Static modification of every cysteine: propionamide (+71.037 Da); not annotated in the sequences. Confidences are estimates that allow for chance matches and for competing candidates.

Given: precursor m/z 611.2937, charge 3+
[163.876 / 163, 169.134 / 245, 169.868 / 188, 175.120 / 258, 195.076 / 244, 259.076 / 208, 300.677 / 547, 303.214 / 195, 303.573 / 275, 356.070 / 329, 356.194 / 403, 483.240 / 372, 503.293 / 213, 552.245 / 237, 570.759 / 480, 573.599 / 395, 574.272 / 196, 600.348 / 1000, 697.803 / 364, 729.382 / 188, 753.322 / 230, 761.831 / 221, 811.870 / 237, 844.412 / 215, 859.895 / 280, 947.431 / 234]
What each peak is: 175.120 y1 +R, 303.214 y2 +K, 503.293 y4 +AE, 600.348 y5 +P, 300.677 y5²⁺, 729.382 y6 +E, 844.412 y7 +D, 697.803 y13²⁺, 761.831 y14²⁺ +Q, 859.895 y16²⁺ +PV, 573.599 y16³⁺, 356.194 y6-H2O²⁺, 753.322 y14-NH3²⁺
First choice: IPVQSSSDSSDEPAEKR [0.99]
Modifications: none | Precursor error: -0.2 ppm | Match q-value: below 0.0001 | Precursor neutral mass: 1830.859 Da

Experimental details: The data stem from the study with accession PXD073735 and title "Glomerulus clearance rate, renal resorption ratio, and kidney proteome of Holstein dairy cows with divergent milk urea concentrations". Origin (species): Bos taurus. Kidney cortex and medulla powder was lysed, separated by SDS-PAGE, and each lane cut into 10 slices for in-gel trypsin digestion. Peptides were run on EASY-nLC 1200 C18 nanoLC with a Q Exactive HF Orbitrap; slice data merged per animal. Experimental condition: strain: German Holstein; material: kidney cortex and medulla; medium: total mixed ration, 15% crude protein. Digestion protease: trypsin. Data were collected on Q Exactive HF.